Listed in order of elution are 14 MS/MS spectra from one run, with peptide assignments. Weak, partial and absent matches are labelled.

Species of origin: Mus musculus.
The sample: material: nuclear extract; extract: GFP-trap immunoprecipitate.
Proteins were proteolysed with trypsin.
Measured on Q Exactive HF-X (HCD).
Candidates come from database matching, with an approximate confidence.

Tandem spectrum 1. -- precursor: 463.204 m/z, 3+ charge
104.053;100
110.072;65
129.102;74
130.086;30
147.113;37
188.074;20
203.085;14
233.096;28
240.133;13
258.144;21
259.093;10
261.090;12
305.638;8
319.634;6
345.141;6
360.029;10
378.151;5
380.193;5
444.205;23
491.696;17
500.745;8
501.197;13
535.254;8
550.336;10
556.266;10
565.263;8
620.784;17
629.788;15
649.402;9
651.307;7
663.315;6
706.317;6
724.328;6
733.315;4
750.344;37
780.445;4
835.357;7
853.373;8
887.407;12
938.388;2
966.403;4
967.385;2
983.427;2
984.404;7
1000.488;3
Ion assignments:
* 104.053 = immonium M
* 110.072 = immonium H
* 129.102 = y1-18
* 130.086 = y1-17
* 147.113 = y1
* 233.096 = internal EM-28
* 258.144 = y2-17
* 261.090 = internal EM
* 319.634 = b5(2+)
* 345.141 = internal SQE
* 444.205 = y7(2+)
* 491.696 = b8(2+)
* 500.745 = y8(2+)
* 501.197 = b4
* 535.254 = y4
* 556.266 = y9(2+)
* 620.784 = y10(2+)
* 663.315 = y5
* 733.315 = y6-17
* 750.344 = y6
* 887.407 = y7
* 1000.488 = y8
Sequence: M(+15.99)EE(-18.01)LHSQEMQK, 0.60; M(+15.99)E(-18.01)ELHSQEMQK, 0.30
Neutral mass: 1386.590 Da

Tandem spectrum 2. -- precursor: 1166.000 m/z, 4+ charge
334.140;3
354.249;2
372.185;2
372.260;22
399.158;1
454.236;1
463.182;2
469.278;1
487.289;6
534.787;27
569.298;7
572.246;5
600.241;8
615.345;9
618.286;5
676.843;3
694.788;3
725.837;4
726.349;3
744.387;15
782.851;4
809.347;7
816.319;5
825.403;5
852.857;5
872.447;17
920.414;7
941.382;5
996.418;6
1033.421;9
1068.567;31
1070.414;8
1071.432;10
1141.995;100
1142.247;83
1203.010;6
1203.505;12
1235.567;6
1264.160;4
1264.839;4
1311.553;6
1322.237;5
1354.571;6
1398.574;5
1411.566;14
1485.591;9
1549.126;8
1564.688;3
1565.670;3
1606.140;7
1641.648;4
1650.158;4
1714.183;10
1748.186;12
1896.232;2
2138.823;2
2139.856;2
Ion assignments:
* 334.140 = b3
* 354.249 = y3-18
* 372.185 = internal QDK
* 372.260 = y3
* 463.182 = b4
* 469.278 = y4-18
* 487.289 = y4
* 534.787 = y9(2+)
* 569.298 = y10-98(2+)
* 572.246 = a5
* 600.241 = b5
* 615.345 = y5
* 618.286 = y10(2+)
* 676.843 = y12-98(2+)
* 694.788 = b12(2+)
* 725.837 = y12(2+)
* 744.387 = y6
* 782.851 = y13(2+)
* 809.347 = b14(2+)
* 816.319 = b7
* 852.857 = b15(2+)
* 872.447 = y7
* 920.414 = y15(2+)
* 941.382 = b25(3+)
* 996.418 = b18-18(2+)
* 1068.567 = y9
* 1203.010 = b21(2+)
* 1203.505 = b21(2+) isotope
* 1235.567 = y10
* 1354.571 = y35(3+)
* 1411.566 = b25(2+)
* 1549.126 = b27(2+)
* 1564.688 = y13
* 1606.140 = b28(2+)
Sequence: GEFEHSETREGETQSGTFEHESQSDFQNSQS(+79.97)PVQEQDKPK, 0.90
Modifications: phosphorylation on S31
Calculated mass: 4659.9536 Da
Backbone bonds with an ion: 18 of 39
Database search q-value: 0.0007
Neutral mass: 4659.971 Da

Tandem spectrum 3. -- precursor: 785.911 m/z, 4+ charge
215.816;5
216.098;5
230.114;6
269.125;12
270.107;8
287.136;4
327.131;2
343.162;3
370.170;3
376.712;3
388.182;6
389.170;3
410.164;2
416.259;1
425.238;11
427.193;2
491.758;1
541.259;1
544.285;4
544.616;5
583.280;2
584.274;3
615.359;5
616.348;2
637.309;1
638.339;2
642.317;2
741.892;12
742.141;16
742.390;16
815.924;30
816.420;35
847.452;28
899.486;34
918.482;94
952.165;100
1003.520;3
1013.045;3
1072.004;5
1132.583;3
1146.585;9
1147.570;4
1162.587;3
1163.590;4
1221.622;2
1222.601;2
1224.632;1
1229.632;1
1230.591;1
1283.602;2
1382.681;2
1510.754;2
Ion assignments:
* 216.098 = internal TN
* 230.114 = internal TQ
* 269.125 = b3-18
* 270.107 = b3-17
* 287.136 = b3
* 343.162 = internal GGVE
* 370.170 = b4-18
* 376.712 = y6(2+)
* 388.182 = b4
* 416.259 = y3
* 425.238 = y7(2+)
* 427.193 = b5-18
* 544.285 = y14(3+)
* 544.616 = y14(3+) isotope
* 583.280 = b7-18
* 584.274 = b7-17
* 615.359 = y5
* 815.924 = y14(2+)
* 816.420 = y14(2+) isotope
* 847.452 = y22(3+)
* 899.486 = y24(3+)
* 918.482 = y25(3+)
* 952.165 = y26(3+)
* 1013.045 = y18(2+)
* 1146.585 = b22(2+)
* 1162.587 = y10
* 1163.590 = y10 isotope
* 1229.632 = b12
Sequence: GTQTGGVEQ(+0.98)TRLPAIPTNRPSEPHAQLQR, 0.55; GTQTGGVEQTRLPAIPTN(+0.98)RPSEPHAQLQR, 0.30
Neutral mass: 3139.615 Da

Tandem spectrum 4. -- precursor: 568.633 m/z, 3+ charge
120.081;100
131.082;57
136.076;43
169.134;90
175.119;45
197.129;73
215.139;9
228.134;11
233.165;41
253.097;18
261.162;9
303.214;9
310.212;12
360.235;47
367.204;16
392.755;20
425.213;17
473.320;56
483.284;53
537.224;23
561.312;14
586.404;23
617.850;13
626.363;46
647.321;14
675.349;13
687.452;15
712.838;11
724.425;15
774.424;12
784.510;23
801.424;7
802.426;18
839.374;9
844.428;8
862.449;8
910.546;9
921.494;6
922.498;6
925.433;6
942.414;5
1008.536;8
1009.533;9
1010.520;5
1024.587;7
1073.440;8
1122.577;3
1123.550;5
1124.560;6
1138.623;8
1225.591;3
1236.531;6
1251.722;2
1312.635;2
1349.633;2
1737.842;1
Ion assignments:
* 131.082 = a2
* 175.119 = y1
* 228.134 = a3
* 303.214 = y2
* 310.212 = internal PVI
* 360.235 = y3
* 392.755 = y7(2+)
* 473.320 = y4
* 586.404 = y5
* 626.363 = y12-98(2+)
* 675.349 = y12(2+)
* 687.452 = y6
* 724.425 = y14-98(2+)
* 784.510 = y7
* 910.546 = y9-98
* 1024.587 = y10-98
* 1122.577 = y10
* 1251.722 = y12-98
Sequence: SAPVINNGS(+79.97)PTILGKR, 0.95
Modifications: phosphorylation on S9
Calculated mass: 1702.8767 Da
Backbone bonds with an ion: 9 of 15
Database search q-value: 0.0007
Neutral mass: 1702.877 Da

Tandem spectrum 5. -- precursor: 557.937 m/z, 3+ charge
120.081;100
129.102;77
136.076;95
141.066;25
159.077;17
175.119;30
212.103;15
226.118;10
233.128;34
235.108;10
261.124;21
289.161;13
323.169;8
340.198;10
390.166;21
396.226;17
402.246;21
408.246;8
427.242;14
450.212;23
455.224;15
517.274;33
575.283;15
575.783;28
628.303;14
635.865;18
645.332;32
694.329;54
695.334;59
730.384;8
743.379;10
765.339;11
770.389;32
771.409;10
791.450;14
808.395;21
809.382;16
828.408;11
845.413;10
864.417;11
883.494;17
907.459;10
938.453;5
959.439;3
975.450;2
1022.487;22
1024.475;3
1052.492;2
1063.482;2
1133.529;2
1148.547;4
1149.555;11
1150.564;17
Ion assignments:
* 120.081 = immonium F
* 136.076 = immonium Y
* 159.077 = a2
* 175.119 = y1
* 235.108 = internal FS
* 289.161 = y2
* 323.169 = y5(2+)
* 402.246 = y3
* 517.274 = y4
* 628.303 = y5-17
* 645.332 = y5
* 743.379 = y12(2+)
* 765.339 = b7
* 808.395 = y6
* 864.417 = b8
* 907.459 = y7
* 1022.487 = y8
Sequence: ADFSTKDVYQDLNR, 0.75
Neutral mass: 1670.789 Da

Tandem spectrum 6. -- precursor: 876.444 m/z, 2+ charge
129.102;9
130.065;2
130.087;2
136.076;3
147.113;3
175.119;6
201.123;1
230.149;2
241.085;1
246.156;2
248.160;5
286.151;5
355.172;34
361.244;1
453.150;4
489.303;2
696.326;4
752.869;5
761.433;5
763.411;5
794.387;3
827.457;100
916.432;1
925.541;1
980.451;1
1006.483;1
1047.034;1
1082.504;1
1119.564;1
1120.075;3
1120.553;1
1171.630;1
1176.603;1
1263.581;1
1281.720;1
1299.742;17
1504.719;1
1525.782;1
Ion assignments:
* 129.102 = y1-18
* 130.087 = y1-17
* 147.113 = y1
* 230.149 = y2-18
* 248.160 = y2
* 286.151 = b2
* 355.172 = b3-98
* 361.244 = y3
* 453.150 = b3
* 489.303 = y5
* 696.326 = b12(2+)
* 752.869 = b13(2+)
* 794.387 = b14-18(2+)
* 827.457 = precursor-98(2+)
* 916.432 = b7
* 1263.581 = b10
* 1281.720 = y12-18
* 1299.742 = y12
* 1504.719 = b13
Sequence: RES(+79.97)PPIRAFEGAITK, 0.99
Modifications: phosphorylation on S3
Calculated mass: 1750.8767 Da
Backbone bonds with an ion: 7 of 14
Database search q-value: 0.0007
Neutral mass: 1750.873 Da

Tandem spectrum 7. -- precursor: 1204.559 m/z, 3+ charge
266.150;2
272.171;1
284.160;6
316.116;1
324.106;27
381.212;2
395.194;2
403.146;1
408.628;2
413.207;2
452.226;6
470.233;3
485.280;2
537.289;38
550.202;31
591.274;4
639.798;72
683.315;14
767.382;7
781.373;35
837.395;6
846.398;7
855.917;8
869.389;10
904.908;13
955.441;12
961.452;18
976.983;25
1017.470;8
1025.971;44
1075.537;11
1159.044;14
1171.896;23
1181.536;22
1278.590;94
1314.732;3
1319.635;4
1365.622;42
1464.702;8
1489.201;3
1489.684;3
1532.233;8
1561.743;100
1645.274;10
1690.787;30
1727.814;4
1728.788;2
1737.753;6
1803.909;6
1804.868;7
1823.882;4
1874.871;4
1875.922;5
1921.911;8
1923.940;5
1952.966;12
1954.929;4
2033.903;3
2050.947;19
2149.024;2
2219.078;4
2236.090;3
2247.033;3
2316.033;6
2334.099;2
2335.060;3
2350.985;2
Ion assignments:
* 266.150 = internal PVS-18
* 284.160 = internal PVS
* 316.116 = internal EDA
* 324.106 = b2
* 381.212 = internal PVSP
* 403.146 = b3-18
* 452.226 = b4-98
* 537.289 = y5
* 550.202 = b4
* 591.274 = y11(2+)
* 639.798 = y12(2+)
* 683.315 = y13(2+)
* 767.382 = y7
* 781.373 = y15(2+)
* 855.917 = b17-98(2+)
* 869.389 = b16(2+)
* 904.908 = b17(2+)
* 955.441 = y9
* 961.452 = b18(2+)
* 976.983 = b19-98(2+)
* 1025.971 = b19(2+)
* 1159.044 = b22-17(2+)
* 1171.896 = precursor-98(3+)
* 1181.536 = y11
* 1278.590 = y12
* 1319.635 = b12
* 1365.622 = y13
* 1464.702 = y14
* 1489.201 = b29-98(2+)
* 1561.743 = y15
* 1690.787 = y16
* 1952.966 = b19-98
* 2033.903 = b19-17
* 2050.947 = b19
* 2334.099 = b22
Sequence: RS(+79.97)PEPSKTSVLGSSEDAIEPVSPPEGMTEPGHAR, 0.90
Modifications: phosphorylation on S2
Calculated mass: 3610.6611 Da
Backbone bonds with an ion: 14 of 33
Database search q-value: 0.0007
Neutral mass: 3610.655 Da

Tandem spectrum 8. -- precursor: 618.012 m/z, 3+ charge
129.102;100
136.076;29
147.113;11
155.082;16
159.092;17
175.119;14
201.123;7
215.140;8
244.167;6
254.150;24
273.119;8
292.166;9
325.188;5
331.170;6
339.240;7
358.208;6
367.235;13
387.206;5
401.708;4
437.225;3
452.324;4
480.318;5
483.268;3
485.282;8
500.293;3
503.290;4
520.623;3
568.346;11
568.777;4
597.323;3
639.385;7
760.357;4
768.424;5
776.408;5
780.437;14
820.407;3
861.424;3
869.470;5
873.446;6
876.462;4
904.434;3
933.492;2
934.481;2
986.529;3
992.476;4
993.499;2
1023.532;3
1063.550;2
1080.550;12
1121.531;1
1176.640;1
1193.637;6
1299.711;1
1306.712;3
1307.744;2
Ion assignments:
* 129.102 = y1-18
* 136.076 = immonium Y
* 147.113 = y1
* 254.150 = internal PGV
* 292.166 = b2
* 367.235 = internal PGVL
* 480.318 = internal PGVLL
* 520.623 = y14(3+)
* 597.323 = y10(2+)
* 780.437 = y14(2+)
* 876.462 = y7
* 1023.532 = y8
* 1080.550 = y9
* 1193.637 = y10
* 1306.712 = y11
Sequence: YKPGVLLGFNMKELNK picked at isotope +1, 0.99
Modifications: none
Calculated mass: 1850.0124 Da
Backbone bonds with an ion: 7 of 15
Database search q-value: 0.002
Neutral mass: 1851.014 Da (M+1 peak)

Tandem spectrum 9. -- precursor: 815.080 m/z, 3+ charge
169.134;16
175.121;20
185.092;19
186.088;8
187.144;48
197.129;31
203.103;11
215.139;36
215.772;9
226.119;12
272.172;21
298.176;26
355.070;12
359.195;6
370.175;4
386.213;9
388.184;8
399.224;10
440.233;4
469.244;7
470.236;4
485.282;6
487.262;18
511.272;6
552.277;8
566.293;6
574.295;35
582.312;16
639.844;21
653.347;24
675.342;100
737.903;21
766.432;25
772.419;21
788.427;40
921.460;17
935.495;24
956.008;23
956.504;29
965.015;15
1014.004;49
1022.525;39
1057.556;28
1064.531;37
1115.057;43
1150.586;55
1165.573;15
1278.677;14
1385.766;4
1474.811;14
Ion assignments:
* 175.121 = y1
* 185.092 = internal TT-18
* 186.088 = internal GQ
* 187.144 = a2
* 197.129 = b2-18
* 203.103 = internal TT
* 215.139 = b2
* 272.172 = y2
* 298.176 = b3-18
* 386.213 = y3
* 388.184 = internal TTGQ
* 399.224 = b4-18
* 470.236 = y4-17
* 487.262 = y4
* 574.295 = y5
* 639.844 = y12(2+)
* 675.342 = y6
* 737.903 = y14(2+)
* 772.419 = y15-98(2+)
* 788.427 = y7
* 921.460 = y17(2+)
* 935.495 = y8
* 965.015 = y19-98(2+)
* 1014.004 = y19(2+)
* 1022.525 = y9
* 1064.531 = y20(2+)
* 1115.057 = y21(2+)
* 1150.586 = y11
* 1278.677 = y12
* 1474.811 = y14
Sequence: LTTTGQVTS(+79.97)PVKGASFITSTNPR, 0.98
Modifications: phosphorylation on S9
Calculated mass: 2442.2156 Da
Backbone bonds with an ion: 16 of 22
Neutral mass: 2442.218 Da

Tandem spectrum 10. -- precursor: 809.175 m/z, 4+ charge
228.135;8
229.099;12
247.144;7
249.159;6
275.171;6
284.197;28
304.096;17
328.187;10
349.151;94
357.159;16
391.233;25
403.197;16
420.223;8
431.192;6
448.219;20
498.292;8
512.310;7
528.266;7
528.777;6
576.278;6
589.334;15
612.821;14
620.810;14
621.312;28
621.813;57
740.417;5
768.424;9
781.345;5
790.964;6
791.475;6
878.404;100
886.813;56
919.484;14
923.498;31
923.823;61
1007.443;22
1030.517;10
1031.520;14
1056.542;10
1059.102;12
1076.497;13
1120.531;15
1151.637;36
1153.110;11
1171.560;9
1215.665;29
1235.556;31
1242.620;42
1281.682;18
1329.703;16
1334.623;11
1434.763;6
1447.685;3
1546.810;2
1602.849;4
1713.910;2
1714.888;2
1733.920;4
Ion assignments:
* 349.151 = b3
* 357.159 = internal QPM
* 391.233 = y3
* 420.223 = a4
* 431.192 = b4-17
* 448.219 = b4
* 528.777 = y9(2+)
* 576.278 = b5
* 589.334 = y5
* 612.821 = y11(2+)
* 886.813 = y24(3+)
* 919.484 = y8
* 1056.542 = y9
* 1151.637 = y21(2+)
* 1215.665 = y22(2+)
* 1329.703 = y24(2+)
* 1434.763 = y26-17(2+)
* 1733.920 = y16
Sequence: SNFVQPMQGEVIR(+14.02)PPLTTPAHTTQPTPFK, 0.30; SNFVQPMQGE(+14.02)VIRPPLTTPAHTTQPTPFK, 0.10
Neutral mass: 3232.671 Da

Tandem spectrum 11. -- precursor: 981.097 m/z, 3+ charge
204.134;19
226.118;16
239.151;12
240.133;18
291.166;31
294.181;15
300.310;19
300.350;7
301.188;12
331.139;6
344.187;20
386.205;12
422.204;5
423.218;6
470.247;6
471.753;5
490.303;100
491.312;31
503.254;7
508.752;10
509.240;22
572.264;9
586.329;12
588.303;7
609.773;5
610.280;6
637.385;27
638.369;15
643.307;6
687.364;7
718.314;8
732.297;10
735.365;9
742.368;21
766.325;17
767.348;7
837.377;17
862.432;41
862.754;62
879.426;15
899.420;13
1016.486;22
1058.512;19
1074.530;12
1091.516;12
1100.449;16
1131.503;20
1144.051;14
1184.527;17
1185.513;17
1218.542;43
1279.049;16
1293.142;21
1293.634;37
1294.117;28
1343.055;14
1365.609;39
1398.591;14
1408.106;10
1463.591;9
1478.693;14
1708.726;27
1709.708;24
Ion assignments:
* 204.134 = y2
* 239.151 = b2-18
* 240.133 = b2-17
* 291.166 = y3
* 386.205 = b3
* 422.204 = y4
* 508.752 = y9(2+)
* 509.240 = y5
* 572.264 = b5
* 609.773 = y11(2+)
* 610.280 = y11(2+) isotope
* 643.307 = b6
* 732.297 = b14(2+)
* 742.368 = b7
* 766.325 = y7
* 879.426 = y8
* 1016.486 = y9
* 1100.449 = y20(2+)
* 1131.503 = y10
* 1185.513 = y22(2+)
* 1218.542 = y11
* 1343.055 = y25(2+)
* 1365.609 = y12
* 1398.591 = y26-17(2+)
* 1463.591 = b14
* 1478.693 = y13
Sequence: KQEGEAVCAD(-18.01)FSP(+15.99)CLFSDHLEQSMSGK, 0.40
Neutral mass: 2940.269 Da

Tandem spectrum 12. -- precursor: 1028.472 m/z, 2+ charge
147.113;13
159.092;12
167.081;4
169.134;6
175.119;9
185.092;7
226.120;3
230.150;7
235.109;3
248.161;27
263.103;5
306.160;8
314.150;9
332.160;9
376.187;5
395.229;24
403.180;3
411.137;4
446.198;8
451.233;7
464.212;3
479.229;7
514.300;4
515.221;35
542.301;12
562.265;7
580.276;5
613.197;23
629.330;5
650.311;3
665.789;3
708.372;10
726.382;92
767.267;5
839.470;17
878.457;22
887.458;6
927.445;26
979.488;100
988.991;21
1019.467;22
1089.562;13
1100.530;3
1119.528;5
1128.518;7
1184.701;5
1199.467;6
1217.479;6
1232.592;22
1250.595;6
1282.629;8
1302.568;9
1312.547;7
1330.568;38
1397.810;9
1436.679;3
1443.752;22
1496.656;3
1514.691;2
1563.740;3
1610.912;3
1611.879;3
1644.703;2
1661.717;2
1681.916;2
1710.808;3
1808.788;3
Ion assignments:
* 147.113 = y1
* 167.081 = internal PS-18
* 185.092 = internal PS
* 230.150 = y2-18
* 235.109 = internal SF
* 248.161 = y2
* 314.150 = internal PSF-18
* 332.160 = internal PSF
* 395.229 = y3
* 411.137 = internal SRS(+79.97)
* 446.198 = b4
* 479.229 = internal PSFF
* 515.221 = b5-98
* 542.301 = y4
* 580.276 = internal PSFFT
* 613.197 = b5
* 629.330 = y5
* 665.789 = b12(2+)
* 708.372 = y6-18
* 726.382 = y6
* 767.267 = b7
* 839.470 = y7
* 878.457 = y16-98(2+)
* 927.445 = y16(2+)
* 979.488 = precursor-98(2+)
* 1019.467 = precursor-18(2+)
* 1089.562 = y9
* 1199.467 = b11-18
* 1217.479 = b11
* 1232.592 = b12-98
* 1302.568 = a12
* 1312.547 = b12-18
* 1330.568 = b12
* 1443.752 = y13
* 1563.740 = b15-98
* 1644.703 = b15-17
* 1661.717 = b15
* 1710.808 = b16-98
* 1808.788 = b16
Sequence: SDSRS(+79.97)PGSISYLPSFFTK, 0.98
Modifications: phosphorylation on S5
Calculated mass: 2054.9350 Da
Backbone bonds with an ion: 12 of 17
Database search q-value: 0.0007
Neutral mass: 2054.929 Da

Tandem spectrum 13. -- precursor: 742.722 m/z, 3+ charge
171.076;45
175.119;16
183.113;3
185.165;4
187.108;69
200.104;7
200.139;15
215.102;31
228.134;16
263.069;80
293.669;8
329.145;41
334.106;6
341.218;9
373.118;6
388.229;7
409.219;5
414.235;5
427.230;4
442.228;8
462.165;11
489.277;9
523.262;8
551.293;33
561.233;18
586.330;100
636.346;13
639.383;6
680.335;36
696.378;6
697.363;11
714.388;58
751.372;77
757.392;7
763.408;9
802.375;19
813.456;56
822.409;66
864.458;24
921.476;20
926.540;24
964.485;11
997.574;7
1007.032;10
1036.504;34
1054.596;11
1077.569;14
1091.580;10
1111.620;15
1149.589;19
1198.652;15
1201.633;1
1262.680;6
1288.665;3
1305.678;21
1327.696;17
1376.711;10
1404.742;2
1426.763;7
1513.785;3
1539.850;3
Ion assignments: none made
Sequence: no reliable match
Neutral mass: 2225.144 Da

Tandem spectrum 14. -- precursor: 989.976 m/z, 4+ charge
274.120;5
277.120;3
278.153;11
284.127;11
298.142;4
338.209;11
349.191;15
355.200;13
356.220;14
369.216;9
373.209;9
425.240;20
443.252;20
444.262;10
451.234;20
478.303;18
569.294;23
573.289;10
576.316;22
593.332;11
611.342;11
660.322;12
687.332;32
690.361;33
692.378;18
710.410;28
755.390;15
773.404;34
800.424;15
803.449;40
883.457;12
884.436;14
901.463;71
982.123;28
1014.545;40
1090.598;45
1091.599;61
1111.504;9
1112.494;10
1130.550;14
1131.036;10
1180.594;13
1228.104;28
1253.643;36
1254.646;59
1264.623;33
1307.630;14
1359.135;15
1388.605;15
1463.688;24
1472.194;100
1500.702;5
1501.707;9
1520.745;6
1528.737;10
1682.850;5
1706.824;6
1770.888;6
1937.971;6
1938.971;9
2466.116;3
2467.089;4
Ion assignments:
* 284.127 = internal PEG
* 451.234 = b8(2+)
* 478.303 = y4
* 573.289 = b5
* 593.332 = y5
* 660.322 = b6
* 755.390 = b7-18
* 773.404 = b7
* 883.457 = b8-18
* 884.436 = b8-17
* 901.463 = b8
* 1014.545 = b9
* 1359.135 = y25(2+)
* 1472.194 = y27(2+)
* 1528.737 = y28(2+)
Sequence: TLDKDSLQLPEGLCLM(+15.99)QTSFGD(-18.01)VPHFGVFCSDFIAK, 0.10; TLDKDSLQLPEGLCLM(+15.99)QTS(-18.01)FGDVPHFGVFCSDFIAK, 0.10; TLDKDSLQLPEGLCLM(+15.99)QTSFGDVPHFGVFCS(-18.01)DFIAK, 0.10; TLDKDSLQLPEGLCLM(+15.99)QT(-18.01)SFGDVPHFGVFCSDFIAK, 0.05
Neutral mass: 3955.875 Da